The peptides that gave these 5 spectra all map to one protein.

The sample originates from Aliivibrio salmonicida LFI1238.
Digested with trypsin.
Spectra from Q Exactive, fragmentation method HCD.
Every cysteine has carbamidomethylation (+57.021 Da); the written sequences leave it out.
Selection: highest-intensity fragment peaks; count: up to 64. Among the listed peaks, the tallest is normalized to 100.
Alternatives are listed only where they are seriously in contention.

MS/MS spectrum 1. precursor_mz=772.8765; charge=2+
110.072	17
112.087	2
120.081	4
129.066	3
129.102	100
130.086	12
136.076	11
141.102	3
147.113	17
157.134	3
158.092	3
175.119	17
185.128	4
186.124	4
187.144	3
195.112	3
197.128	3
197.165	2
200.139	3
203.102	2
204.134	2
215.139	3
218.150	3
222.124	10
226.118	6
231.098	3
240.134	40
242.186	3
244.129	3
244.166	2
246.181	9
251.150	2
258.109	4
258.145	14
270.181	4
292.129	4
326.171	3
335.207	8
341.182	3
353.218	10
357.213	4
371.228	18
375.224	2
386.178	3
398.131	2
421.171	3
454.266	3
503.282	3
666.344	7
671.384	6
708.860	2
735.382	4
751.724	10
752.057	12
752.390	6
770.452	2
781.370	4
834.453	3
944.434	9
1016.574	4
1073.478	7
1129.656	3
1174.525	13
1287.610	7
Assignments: 147.113 [y1], 246.181 [y2], 375.224 [y3], 503.282 [y4], 666.344 [y5], 781.370 [y6], 944.434 [y7], 1073.478 [y8], 1174.525 [y9], 1287.610 [y10], 258.145 [b2], 371.228 [b3], 129.102 [y1-H2O], 130.086 [y1-NH3], 357.213 [y3-H2O], 240.134 [b2-H2O], 353.218 [b3-H2O], 454.266 [b4-H2O], 421.171 [int(YQE)], 136.076 [imm Y]
ID: EKLTEYDYQEVK (99%)

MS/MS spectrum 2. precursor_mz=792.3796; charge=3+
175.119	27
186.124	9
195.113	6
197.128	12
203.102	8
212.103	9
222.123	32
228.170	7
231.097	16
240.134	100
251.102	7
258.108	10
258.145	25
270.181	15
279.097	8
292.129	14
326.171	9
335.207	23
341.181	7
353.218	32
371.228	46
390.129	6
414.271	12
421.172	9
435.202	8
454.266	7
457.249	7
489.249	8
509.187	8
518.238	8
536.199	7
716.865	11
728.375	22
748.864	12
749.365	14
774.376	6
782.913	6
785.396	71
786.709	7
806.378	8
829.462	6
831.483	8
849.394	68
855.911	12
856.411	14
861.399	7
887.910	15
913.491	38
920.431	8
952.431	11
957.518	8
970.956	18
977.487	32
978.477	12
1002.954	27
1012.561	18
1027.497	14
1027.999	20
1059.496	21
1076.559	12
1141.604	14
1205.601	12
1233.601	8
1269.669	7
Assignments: 175.119 [y1], 435.202 [y3], 849.394 [y7], 977.487 [y8], 489.249 [y8^2], 1076.559 [y9], 1205.601 [y10], 748.864 [y12^2], 806.378 [y13^2], 887.910 [y14^2], 952.431 [y15^2], 1002.954 [y16^2], 1059.496 [y17^2], 749.365 [y18^3], 258.145 [b2], 371.228 [b3], 518.238 [y4-CH4SO], 728.375 [y6-CH4SO], 785.396 [y7-CH4SO], 913.491 [y8-CH4SO], 457.249 [y8-CH4SO^2], 1012.561 [y9-CH4SO], 1141.604 [y10-CH4SO], 1269.669 [y11-CH4SO], 716.865 [y12-CH4SO^2], 774.376 [y13-CH4SO^2], 855.911 [y14-CH4SO^2], 920.431 [y15-CH4SO^2], 970.956 [y16-CH4SO^2], 1027.497 [y17-CH4SO^2], 240.134 [b2-H2O], 353.218 [b3-H2O], 454.266 [b4-H2O], 861.399 [b7-H2O], 786.709 [precursor-NH3^3], 186.124 [int(KG)], 203.102 [int(TE-CO)], 228.170 [int(VK)], 231.097 [int(TE)], 251.102 [int(YD-CO)], 258.108 [int(QE)], 279.097 [int(YD)], 292.129 [int(YQ)], 421.172 [int(YQE)], 509.187 [int(TEYD)], 536.199 [int(DYQE)], 856.411 [y14-CH4SO^2+i], 1027.999 [y17-CH4SO^2+i]
ID: EKLTEYDYQEVKGPLM(+15.99)MER (95%)

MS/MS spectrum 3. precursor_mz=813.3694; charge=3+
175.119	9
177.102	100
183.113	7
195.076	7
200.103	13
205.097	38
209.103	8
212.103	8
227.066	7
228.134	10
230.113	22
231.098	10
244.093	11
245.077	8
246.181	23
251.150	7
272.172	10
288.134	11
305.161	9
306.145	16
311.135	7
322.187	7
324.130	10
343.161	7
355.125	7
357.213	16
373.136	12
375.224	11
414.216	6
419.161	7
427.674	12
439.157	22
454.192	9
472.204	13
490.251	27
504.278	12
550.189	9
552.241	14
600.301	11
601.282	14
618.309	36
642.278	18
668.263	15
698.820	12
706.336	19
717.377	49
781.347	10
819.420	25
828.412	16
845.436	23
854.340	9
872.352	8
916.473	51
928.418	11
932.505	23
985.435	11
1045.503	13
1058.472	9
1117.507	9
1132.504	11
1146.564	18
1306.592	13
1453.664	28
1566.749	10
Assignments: 246.181 [y2], 375.224 [y3], 490.251 [y4], 618.309 [y5], 717.377 [y6], 845.436 [y7], 916.473 [y8], 1146.564 [y10], 1306.592 [y11], 1453.664 [y12], 1566.749 [y13], 1117.507 [y19^2], 205.097 [b2], 306.145 [b3], 872.352 [b8], 985.435 [b9], 1132.504 [b10], 357.213 [y3-H2O], 600.301 [y5-H2O], 601.282 [y5-NH3], 828.412 [y7-NH3], 414.216 [y7-H2O^2], 1058.472 [y18-NH3^2], 288.134 [b3-H2O], 854.340 [b8-H2O], 427.674 [b8-H2O^2], 177.102 [a2], 200.103 [int(AQ)], 209.103 [int(AH)], 212.103 [int(TQ-H2O)], 227.066 [int(DE-H2O)], 228.134 [int(QV)], 230.113 [int(TQ)], 231.098 [int(TE)], 244.093 [int(QD)], 245.077 [int(DE)], 251.150 [int(HI)], 322.187 [int(AHI)], 324.130 [int(DAH)], 343.161 [int(VQD)], 355.125 [int(QDE-H2O)], 373.136 [int(QDE)], 439.157 [int(DDAH)], 472.204 [int(VQDE)]
ID: GFTQDDAHIFCTEAQVQDEVK (99%)

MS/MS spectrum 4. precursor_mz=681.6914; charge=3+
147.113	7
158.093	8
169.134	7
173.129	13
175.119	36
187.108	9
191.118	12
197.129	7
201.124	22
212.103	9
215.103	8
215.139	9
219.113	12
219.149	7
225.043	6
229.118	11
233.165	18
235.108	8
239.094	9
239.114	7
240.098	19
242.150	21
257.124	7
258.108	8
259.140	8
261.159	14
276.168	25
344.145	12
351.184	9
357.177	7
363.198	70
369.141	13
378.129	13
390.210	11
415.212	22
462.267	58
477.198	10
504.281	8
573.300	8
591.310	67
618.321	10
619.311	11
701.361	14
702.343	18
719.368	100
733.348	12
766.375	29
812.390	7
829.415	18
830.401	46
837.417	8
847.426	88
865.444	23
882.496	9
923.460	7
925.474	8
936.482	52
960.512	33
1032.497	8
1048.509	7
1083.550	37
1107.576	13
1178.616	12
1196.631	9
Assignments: 175.119 [y1], 363.198 [y3], 462.267 [y4], 591.310 [y5], 719.368 [y6], 847.426 [y7], 960.512 [y8], 1107.576 [y9], 1178.616 [y10], 276.168 [b2], 504.281 [b4], 619.311 [b5], 766.375 [b6], 865.444 [b7], 936.482 [b8], 1083.550 [b9], 1196.631 [b10], 158.093 [y1-NH3], 573.300 [y5-H2O], 701.361 [y6-H2O], 702.343 [y6-NH3], 351.184 [y6-H2O^2], 829.415 [y7-H2O], 830.401 [y7-NH3], 415.212 [y7-H2O^2], 187.108 [int(VS)], 191.118 [int(AF-CO)], 201.124 [int(ID-CO)], 219.113 [int(AF)], 229.118 [int(ID)], 233.165 [int(FL-CO)], 240.098 [int(QE-H2O)], 242.150 [int(LQ)], 257.124 [int(QQ)], 258.108 [int(QE)], 261.159 [int(FL)], 344.145 [int(IDD)], 357.177 [int(QEV)], 378.129 [int(DDF)], 477.198 [int(DDFV)]
ID: FKIDDFVAFLQQEVSTR (99%)

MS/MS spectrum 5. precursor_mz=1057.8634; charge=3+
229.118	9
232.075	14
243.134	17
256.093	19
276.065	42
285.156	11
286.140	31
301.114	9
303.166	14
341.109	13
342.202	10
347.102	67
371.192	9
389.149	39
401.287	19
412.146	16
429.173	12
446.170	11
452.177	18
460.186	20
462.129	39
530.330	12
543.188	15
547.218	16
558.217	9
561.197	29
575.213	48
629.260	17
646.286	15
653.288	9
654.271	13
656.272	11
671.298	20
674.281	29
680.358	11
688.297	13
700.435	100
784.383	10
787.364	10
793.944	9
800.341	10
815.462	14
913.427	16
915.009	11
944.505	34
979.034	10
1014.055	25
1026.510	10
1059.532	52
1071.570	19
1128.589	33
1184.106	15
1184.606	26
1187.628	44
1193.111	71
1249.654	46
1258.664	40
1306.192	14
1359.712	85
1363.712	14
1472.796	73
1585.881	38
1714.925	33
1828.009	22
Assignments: 401.287 [y3], 530.330 [y4], 700.435 [y6], 815.462 [y7], 944.505 [y8], 1059.532 [y9], 1187.628 [y10], 1258.664 [y11], 1359.712 [y12], 680.358 [y12^2], 1472.796 [y13], 1585.881 [y14], 1714.925 [y15], 1828.009 [y16], 1014.055 [y18^2], 1071.570 [y19^2], 1128.589 [y20^2], 1193.111 [y21^2], 1249.654 [y22^2], 1306.192 [y23^2], 1363.712 [y24^2], 286.140 [b3], 446.170 [b4], 561.197 [b5], 674.281 [b6], 787.364 [b7], 1184.106 [y21-H2O^2], 1184.606 [y21-NH3^2], 543.188 [b5-H2O], 656.272 [b6-H2O], 646.286 [a6], 229.118 [int(DL)], 232.075 [int(AC)], 243.134 [int(IE)], 276.065 [int(CD)], 301.114 [int(NDA)], 342.202 [int(DLI)], 347.102 [int(DAC)], 371.192 [int(QLE)], 389.149 [int(CDL)], 429.173 [int(NDAQ)], 460.186 [int(ACDL)], 462.129 [int(DACD)]
ID: VDACDLIENDAQLEIITAKDEDGLEIIR (99%)

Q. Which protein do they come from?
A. Threonine--tRNA ligase (thrS, B6EN34).

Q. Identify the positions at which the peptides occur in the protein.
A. VDACDLIENDAQLEIITAKDEDGLEIIR (45-72), EKLTEYDYQEVK (283-294), EKLTEYDYQEVKGPLMMER (283-301), GFTQDDAHIFCTEAQVQDEVK (378-398), FKIDDFVAFLQQEVSTR (619-635).

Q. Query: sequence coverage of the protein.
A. 85 of its 642 residues (13%).